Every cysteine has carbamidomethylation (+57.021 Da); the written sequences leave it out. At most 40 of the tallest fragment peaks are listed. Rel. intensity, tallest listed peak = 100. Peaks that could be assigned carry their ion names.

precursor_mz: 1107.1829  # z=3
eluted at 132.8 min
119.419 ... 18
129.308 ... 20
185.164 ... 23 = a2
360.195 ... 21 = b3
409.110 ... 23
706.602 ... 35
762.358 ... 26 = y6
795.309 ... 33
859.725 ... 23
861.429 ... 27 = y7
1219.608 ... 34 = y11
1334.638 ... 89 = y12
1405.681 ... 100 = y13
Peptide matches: {"VIM[+15.9949]QDCGTHEGIEVTDIADGSTLVESLEER": "low, 60%"}
Precursor neutral mass: 3318.527 Da

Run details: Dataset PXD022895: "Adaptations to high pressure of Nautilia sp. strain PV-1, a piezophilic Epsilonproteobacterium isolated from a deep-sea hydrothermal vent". In terms of species, the sample is from Nautilia sp. PV-1. Cells lysed in Laemmli buffer with sonication and urea, SDS-PAGE gel bands trypsin-digested, peptides desalted on a precolumn and separated on a 75 µm nano column; label-free spectral counting on Q Exactive HF with nanoelectrospray. Recorded for this sample: strain: PV-1; material: cells; genome: NZ_CP026530. Enzyme used for proteolysis: trypsin. The peptides were measured on Q Exactive HF.